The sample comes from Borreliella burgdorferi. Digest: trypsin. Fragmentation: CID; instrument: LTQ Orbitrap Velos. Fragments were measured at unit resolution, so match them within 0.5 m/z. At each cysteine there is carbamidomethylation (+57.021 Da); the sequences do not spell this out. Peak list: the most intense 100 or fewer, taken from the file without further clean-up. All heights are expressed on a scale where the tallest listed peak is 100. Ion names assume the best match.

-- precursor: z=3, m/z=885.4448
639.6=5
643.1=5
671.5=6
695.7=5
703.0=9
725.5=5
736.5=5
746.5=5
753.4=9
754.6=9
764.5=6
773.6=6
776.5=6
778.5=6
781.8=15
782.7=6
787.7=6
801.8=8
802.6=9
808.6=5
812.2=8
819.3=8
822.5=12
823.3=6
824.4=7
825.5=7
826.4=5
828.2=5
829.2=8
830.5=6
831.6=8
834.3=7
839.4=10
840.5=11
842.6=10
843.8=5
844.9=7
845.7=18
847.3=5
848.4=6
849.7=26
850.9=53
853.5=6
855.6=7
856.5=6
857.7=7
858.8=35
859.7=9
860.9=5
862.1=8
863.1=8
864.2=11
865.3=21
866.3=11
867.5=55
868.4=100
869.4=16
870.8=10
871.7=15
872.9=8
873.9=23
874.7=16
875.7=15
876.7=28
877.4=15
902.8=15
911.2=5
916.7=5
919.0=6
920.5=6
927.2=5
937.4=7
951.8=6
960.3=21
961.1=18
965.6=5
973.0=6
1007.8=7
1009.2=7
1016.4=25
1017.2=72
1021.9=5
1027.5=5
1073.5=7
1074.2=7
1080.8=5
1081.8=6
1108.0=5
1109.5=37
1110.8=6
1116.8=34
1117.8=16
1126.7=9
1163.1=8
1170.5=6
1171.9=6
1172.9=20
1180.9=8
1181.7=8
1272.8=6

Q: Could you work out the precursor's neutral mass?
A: A neutral mass of 2653.313 Da follows from (m/z − 1.00728) × 3.

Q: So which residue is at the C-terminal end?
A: Lysine, K.

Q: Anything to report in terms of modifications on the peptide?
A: No, there is none to report.

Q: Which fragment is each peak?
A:
* 703.0 = y11++
* 753.4 = y12++ +T
* 845.7 = y14++ +SP
* 902.8 = y15++ +N
* 960.3 = y16++ +D
* 1016.4 = y17++ +L
* 1116.8 = y19++ +SL
* 736.5 = b6
* 965.6 = b8 +DN

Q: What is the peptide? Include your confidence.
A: FFQSLLDNSPTPYHLVNYIEEK
Probability: 99%

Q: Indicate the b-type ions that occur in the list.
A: b6 and b8.

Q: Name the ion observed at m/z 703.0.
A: That's y11++ at m/z 703.0, in other words the last 11 residues (PYHLVNYIEEK), charge 2+.